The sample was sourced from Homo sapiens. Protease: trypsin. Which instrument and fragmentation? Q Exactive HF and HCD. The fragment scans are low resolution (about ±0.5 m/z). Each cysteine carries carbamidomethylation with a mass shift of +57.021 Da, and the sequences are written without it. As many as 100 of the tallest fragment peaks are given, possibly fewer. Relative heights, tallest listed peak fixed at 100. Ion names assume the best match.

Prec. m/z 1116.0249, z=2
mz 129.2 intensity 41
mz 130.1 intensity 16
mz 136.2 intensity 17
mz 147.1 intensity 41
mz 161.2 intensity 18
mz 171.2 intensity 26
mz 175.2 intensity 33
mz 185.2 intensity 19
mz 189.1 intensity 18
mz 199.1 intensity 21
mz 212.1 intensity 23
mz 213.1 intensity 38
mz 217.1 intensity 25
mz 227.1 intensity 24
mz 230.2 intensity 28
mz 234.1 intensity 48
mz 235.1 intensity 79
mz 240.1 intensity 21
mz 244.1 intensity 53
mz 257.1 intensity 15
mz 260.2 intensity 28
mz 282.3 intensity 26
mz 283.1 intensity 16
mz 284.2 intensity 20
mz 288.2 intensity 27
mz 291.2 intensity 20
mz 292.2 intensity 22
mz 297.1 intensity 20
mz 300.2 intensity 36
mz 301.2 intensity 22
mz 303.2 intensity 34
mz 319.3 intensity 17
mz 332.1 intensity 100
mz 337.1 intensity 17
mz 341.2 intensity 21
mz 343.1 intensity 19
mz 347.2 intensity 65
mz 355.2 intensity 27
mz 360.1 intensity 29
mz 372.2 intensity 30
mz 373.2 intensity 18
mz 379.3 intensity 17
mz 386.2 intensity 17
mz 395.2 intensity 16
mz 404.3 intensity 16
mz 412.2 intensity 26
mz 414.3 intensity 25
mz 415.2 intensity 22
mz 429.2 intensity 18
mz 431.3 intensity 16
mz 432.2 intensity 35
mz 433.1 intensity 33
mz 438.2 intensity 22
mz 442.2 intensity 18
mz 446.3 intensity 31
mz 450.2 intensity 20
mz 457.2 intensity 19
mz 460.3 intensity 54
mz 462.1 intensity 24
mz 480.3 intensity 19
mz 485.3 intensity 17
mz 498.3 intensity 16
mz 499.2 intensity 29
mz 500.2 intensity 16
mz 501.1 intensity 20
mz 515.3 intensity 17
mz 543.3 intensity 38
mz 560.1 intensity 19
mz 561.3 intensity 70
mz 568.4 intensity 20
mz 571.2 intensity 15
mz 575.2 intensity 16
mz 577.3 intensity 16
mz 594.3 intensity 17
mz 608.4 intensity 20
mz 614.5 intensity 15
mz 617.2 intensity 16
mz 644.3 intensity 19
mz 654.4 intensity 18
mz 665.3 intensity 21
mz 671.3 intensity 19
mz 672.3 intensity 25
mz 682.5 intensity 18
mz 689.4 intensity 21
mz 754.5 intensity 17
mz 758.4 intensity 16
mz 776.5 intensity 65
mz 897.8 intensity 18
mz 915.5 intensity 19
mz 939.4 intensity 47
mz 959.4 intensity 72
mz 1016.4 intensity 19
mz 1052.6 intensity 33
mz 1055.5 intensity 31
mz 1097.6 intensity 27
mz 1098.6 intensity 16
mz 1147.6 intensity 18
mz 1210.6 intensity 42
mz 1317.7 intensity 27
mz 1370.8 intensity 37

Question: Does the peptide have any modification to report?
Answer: Modifications to report: none.

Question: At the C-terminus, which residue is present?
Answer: Lysine (K)

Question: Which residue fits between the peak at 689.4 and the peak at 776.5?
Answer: Measured gap 87.1 versus residue mass 87.0: a match to serine (S).

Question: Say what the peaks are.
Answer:
| m/z | ion |
|---|---|
| 147.1 | y1 +K |
| 260.2 | y2 +I |
| 347.2 | y3 +S |
| 460.3 | y4 +L |
| 561.3 | y5 +T |
| 689.4 | y6 +Q |
| 776.5 | y7 +S |
| 939.4 | y8 +Y |
| 1052.6 | y9 +I |
| 577.3 | y10^2 +T |
| 1210.6 | y11 +G |
| 1370.8 | y12 +C |
| 189.1 | b2 +TS |
| 442.2 | y4-H2O |
| 758.4 | y7-H2O |
| 543.3 | y5-H2O or b5-H2O |
| 671.3 | b6-H2O or y6-H2O |
| 672.3 | b6-NH3 or y6-NH3 |
| 136.2 | Y immonium |

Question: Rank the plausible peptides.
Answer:
1. TSEDQQTACGTIYSQTLSIK - 99%